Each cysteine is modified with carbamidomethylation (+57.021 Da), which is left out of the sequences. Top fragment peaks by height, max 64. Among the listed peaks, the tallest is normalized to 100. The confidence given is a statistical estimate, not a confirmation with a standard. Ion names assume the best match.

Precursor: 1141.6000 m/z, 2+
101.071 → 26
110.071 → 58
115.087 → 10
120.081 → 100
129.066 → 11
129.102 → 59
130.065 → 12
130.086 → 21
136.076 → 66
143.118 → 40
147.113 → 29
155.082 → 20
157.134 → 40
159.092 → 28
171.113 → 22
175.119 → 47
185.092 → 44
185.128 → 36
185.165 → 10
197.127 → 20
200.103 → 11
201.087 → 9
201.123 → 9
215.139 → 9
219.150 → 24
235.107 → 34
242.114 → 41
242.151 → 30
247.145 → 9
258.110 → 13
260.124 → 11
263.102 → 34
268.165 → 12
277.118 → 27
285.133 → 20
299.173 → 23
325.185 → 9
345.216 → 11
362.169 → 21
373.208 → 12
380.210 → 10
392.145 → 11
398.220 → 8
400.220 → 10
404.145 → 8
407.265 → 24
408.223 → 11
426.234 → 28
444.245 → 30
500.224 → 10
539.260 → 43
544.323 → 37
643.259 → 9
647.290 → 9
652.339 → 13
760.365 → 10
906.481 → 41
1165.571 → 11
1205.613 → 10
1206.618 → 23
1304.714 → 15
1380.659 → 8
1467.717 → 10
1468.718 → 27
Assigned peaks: immonium Q at 101.071; immonium H at 110.071; immonium F at 120.081; y1-H2O at 129.102; y1-NH3 at 130.086; immonium Y at 136.076; y1 at 147.113; a2 at 157.134; b2 at 185.128; int(TTG-H2O) at 242.114; int(TTG) at 260.124; b3-H2O at 268.165; int(GLQ) at 299.173; int(ITTG) at 373.208; int(HFI) at 398.220; int(TGLQ) at 400.220; y3 at 407.265; b5-H2O at 426.234; b5 at 444.245; int(SFQH) at 500.224; y4 at 544.323; y7 at 906.481; b11 at 1205.613; b11 isotope at 1206.618
Possible identities:
#1 AITTGLQEYVEAVSFQHFIK picked at isotope +1 (fairly confident)
Modifications: none | Chemical formula: C106H161N25O31 | Calculated mass: 2280.1790 Da | Backbone bonds with an ion: 7 of 19 | Protein: Translin-associated protein X (TSNAX, Q99598) | Protein positions: 119-138

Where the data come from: Species of origin: Homo sapiens. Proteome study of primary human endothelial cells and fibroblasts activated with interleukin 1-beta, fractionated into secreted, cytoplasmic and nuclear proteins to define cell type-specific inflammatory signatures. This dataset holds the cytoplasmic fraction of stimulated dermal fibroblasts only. Sample conditions: material: primary fibroblasts; treatment: interleukin 1-beta; extract: cytoplasmic fraction; method: Q Exactive, data-dependent, label-free. Enzyme used for proteolysis: trypsin. Fragmentation = HCD.